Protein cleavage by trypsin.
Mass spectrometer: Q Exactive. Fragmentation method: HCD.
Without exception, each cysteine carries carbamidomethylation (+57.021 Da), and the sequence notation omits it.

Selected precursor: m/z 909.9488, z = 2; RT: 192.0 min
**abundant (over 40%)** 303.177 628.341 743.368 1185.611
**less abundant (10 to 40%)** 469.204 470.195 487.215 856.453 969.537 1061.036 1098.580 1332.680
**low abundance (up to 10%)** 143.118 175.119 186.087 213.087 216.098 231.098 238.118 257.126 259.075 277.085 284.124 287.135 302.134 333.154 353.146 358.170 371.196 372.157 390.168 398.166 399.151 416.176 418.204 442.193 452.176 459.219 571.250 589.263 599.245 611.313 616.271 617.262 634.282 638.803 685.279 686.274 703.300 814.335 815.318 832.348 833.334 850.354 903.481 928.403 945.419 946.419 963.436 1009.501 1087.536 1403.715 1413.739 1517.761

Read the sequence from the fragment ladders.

Converting the precursor at m/z 909.9488 (2+) to neutral mass gives 1817.883 Da.

y series | from C-terminus | start H2O + H+ (19.018):
y1 175.119: +156.101 = R
y2 303.177: +128.058 = Q
y3 418.204: +115.027 = D
y5 628.341: +210.137 = possibly L/I + P (order not shown)
y6 743.368: +115.027 = D
y7 856.453: +113.085 = L/I
y8 969.537: +113.084 = L/I
y9 1098.580: +129.043 = E
y10 1185.611: +87.031 = S
y11 1332.680: +147.069 = F
y12 1403.715: +71.035 = A
y13 1517.761: +114.046 = N
Beyond the last y ion, up to the whole peptide (MH+): 301.13 = a gap, left open

b-ion ladder, read starting at the N-terminus, from a single proton (1.007):
b2 231.098: +230.091 = possibly E + T, or M + V (order not shown)
b3 302.134: +71.036 = A
b4 416.176: +114.042 = N
b5 487.215: +71.039 = A
b6 634.282: +147.067 = F
b8 850.354: +216.072 = possibly D + T, or E + S (order not shown)
b9 963.436: +113.082 = L/I

Putting the steps together: <gap 230.091>ANAFSELLD<gap 210.137>DQR. This is not a full sequence. Each L may be isoleucine.

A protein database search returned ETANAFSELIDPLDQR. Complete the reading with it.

Gap 230.091 -> ET (230.090)
Gap 210.137 -> PL (210.137)
Calculated mass 1817.880 Da; observed 1817.883 Da.

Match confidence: 0.99
Matched peaks: {"175.12": "y1", "303.18": "y2", "418.20": "y3", "628.34": "y5", "743.37": "y6", "856.45": "y7", "969.54": "y8", "1098.58": "y9", "1185.61": "y10", "1332.68": "y11", "1403.72": "y12", "1517.76": "y13", "231.10": "b2", "302.13": "b3", "416.18": "b4", "487.22": "b5", "634.28": "b6", "850.35": "b8", "963.44": "b9", "611.31": "y5-NH3", "213.09": "b2-H2O", "284.12": "b3-H2O", "398.17": "b4-H2O", "399.15": "b4-NH3", "469.20": "b5-H2O", "616.27": "b6-H2O", "617.26": "b6-NH3", "703.30": "b7-H2O", "832.35": "b8-H2O", "833.33": "b8-NH3", "946.42": "b9-NH3", "459.22": "a5", "186.09": "int(AN)", "257.13": "int(ANA)", "287.14": "int(TAN)", "333.15": "int(NAF)", "358.17": "int(TANA)"}